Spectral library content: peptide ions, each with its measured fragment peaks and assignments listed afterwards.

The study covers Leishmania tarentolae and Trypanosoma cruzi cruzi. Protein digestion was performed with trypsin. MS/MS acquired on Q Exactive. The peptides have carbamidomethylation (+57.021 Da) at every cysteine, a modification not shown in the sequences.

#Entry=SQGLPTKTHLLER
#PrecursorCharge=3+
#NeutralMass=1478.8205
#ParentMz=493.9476
m/z 103.055 (0.03),
m/z 105.066 (1.00),
m/z 110.072 (0.13) immonium H,
m/z 115.087 (0.04),
m/z 117.946 (0.04),
m/z 120.081 (0.42),
m/z 126.091 (0.04),
m/z 129.102 (0.41),
m/z 136.076 (0.08),
m/z 143.118 (0.26) internal-GL-28,
m/z 145.094 (0.04),
m/z 162.092 (0.04),
m/z 164.034 (0.09),
m/z 171.113 (0.20) internal-GL,
m/z 173.128 (0.05),
m/z 173.602 (0.04),
m/z 175.119 (0.48) y1,
m/z 176.020 (0.05),
m/z 178.053 (0.07),
m/z 181.061 (0.29),
m/z 191.117 (0.04),
m/z 198.087 (0.05) b2-18,
m/z 199.072 (0.15) b2-17,
m/z 199.107 (0.16) internal-PT,
m/z 207.113 (0.09),
m/z 216.098 (0.68) b2,
m/z 220.073 (0.04),
m/z 228.096 (0.04),
m/z 230.150 (0.12) internal-TK,
m/z 235.106 (0.04),
m/z 239.113 (0.06) internal-TH,
m/z 240.134 (0.04),
m/z 256.093 (0.22) b3-17,
m/z 261.253 (0.04),
m/z 273.119 (0.66) b3,
m/z 304.160 (0.08) y2,
m/z 327.202 (0.20) internal-PTK,
m/z 334.196 (0.05) y5^2+,
m/z 341.183 (0.06),
m/z 358.207 (0.07) a4,
m/z 386.204 (0.08) b4,
m/z 409.221 (0.05),
m/z 417.246 (0.22) y3,
m/z 428.252 (0.04) internal-PTKT,
m/z 448.772 (0.06) y7^2+,
m/z 499.293 (0.11) y8^2+,
m/z 510.267 (0.08),
m/z 523.226 (0.05),
m/z 530.336 (0.20) y4,
m/z 531.327 (0.05),
m/z 538.818 (0.07) y9-18^2+,
m/z 547.821 (0.69) y9^2+,
m/z 567.838 (0.07),
m/z 625.415 (0.11),
m/z 632.871 (0.10) y11^2+,
m/z 667.387 (0.27) y5,
m/z 688.380 (0.05) y12-17^2+,
m/z 768.435 (0.44) y6,
m/z 896.527 (0.23) y7,
m/z 897.547 (0.06),
m/z 997.576 (0.14) y8,
m/z 1094.635 (0.10) y9,
m/z 1324.898 (0.05),
m/z 1471.010 (0.05)
How sure: 99%